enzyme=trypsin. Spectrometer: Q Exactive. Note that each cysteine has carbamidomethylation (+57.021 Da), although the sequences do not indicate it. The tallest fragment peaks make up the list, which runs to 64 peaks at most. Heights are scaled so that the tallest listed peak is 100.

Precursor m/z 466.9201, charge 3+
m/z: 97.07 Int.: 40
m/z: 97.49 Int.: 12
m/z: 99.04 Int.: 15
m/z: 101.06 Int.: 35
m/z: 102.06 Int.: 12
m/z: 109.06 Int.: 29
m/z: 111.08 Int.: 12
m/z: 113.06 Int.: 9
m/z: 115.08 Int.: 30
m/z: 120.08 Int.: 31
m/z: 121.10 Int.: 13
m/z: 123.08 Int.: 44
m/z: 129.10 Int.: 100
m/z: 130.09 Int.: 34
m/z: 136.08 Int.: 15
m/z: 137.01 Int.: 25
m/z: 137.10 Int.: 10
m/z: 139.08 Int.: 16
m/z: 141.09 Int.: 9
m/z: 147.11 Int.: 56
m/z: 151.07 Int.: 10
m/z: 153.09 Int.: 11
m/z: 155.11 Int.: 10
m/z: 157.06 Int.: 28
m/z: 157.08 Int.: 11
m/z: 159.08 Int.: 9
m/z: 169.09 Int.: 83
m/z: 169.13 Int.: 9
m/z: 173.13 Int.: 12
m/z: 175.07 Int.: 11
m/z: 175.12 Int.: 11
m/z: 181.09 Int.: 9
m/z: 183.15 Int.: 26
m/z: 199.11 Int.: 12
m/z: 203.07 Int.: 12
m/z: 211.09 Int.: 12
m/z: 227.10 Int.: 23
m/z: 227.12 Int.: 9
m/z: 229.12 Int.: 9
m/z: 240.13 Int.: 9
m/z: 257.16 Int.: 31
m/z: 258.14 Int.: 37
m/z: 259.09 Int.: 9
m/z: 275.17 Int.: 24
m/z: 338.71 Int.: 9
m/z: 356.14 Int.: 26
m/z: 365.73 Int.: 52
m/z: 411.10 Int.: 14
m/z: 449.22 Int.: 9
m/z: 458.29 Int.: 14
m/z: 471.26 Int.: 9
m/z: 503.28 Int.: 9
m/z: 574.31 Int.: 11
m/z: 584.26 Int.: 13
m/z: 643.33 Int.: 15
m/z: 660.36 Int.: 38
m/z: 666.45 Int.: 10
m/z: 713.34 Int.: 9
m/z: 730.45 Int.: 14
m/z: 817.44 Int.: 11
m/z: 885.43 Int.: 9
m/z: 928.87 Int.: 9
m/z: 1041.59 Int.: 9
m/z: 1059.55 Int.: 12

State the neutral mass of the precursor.
1397.738 Da [(m/z − 1.00728) × 3].

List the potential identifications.
IPEEIDKALDQK
Match confidence: very strong, 99%
Other possibilities: none

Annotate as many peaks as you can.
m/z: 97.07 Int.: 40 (n/a)
m/z: 97.49 Int.: 12 (n/a)
m/z: 99.04 Int.: 15 (n/a)
m/z: 101.06 Int.: 35 (n/a)
m/z: 102.06 Int.: 12 (imm E)
m/z: 109.06 Int.: 29 (n/a)
m/z: 111.08 Int.: 12 (n/a)
m/z: 113.06 Int.: 9 (n/a)
m/z: 115.08 Int.: 30 (n/a)
m/z: 120.08 Int.: 31 (n/a)
m/z: 121.10 Int.: 13 (n/a)
m/z: 123.08 Int.: 44 (n/a)
m/z: 129.10 Int.: 100 (y1-H2O)
m/z: 130.09 Int.: 34 (y1-NH3)
m/z: 136.08 Int.: 15 (n/a)
m/z: 137.01 Int.: 25 (n/a)
m/z: 137.10 Int.: 10 (n/a)
m/z: 139.08 Int.: 16 (n/a)
m/z: 141.09 Int.: 9 (n/a)
m/z: 147.11 Int.: 56 (y1)
m/z: 151.07 Int.: 10 (n/a)
m/z: 153.09 Int.: 11 (n/a)
m/z: 155.11 Int.: 10 (n/a)
m/z: 157.06 Int.: 28 (n/a)
m/z: 157.08 Int.: 11 (n/a)
m/z: 159.08 Int.: 9 (n/a)
m/z: 169.09 Int.: 83 (n/a)
m/z: 169.13 Int.: 9 (n/a)
m/z: 173.13 Int.: 12 (n/a)
m/z: 175.07 Int.: 11 (n/a)
m/z: 175.12 Int.: 11 (n/a)
m/z: 181.09 Int.: 9 (n/a)
m/z: 183.15 Int.: 26 (a2)
m/z: 199.11 Int.: 12 (n/a)
m/z: 203.07 Int.: 12 (n/a)
m/z: 211.09 Int.: 12 (n/a)
m/z: 227.10 Int.: 23 (n/a)
m/z: 227.12 Int.: 9 (n/a)
m/z: 229.12 Int.: 9 (n/a)
m/z: 240.13 Int.: 9 (n/a)
m/z: 257.16 Int.: 31 (y2-H2O)
m/z: 258.14 Int.: 37 (y2-NH3)
m/z: 259.09 Int.: 9 (n/a)
m/z: 275.17 Int.: 24 (y2)
m/z: 338.71 Int.: 9 (n/a)
m/z: 356.14 Int.: 26 (n/a)
m/z: 365.73 Int.: 52 (n/a)
m/z: 411.10 Int.: 14 (n/a)
m/z: 449.22 Int.: 9 (n/a)
m/z: 458.29 Int.: 14 (n/a)
m/z: 471.26 Int.: 9 (n/a)
m/z: 503.28 Int.: 9 (y4)
m/z: 574.31 Int.: 11 (y5)
m/z: 584.26 Int.: 13 (n/a)
m/z: 643.33 Int.: 15 (y11²⁺)
m/z: 660.36 Int.: 38 (n/a)
m/z: 666.45 Int.: 10 (n/a)
m/z: 713.34 Int.: 9 (n/a)
m/z: 730.45 Int.: 14 (n/a)
m/z: 817.44 Int.: 11 (y7)
m/z: 885.43 Int.: 9 (n/a)
m/z: 928.87 Int.: 9 (n/a)
m/z: 1041.59 Int.: 9 (n/a)
m/z: 1059.55 Int.: 12 (y9)

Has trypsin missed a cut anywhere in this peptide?
The peptide has 1, after K7.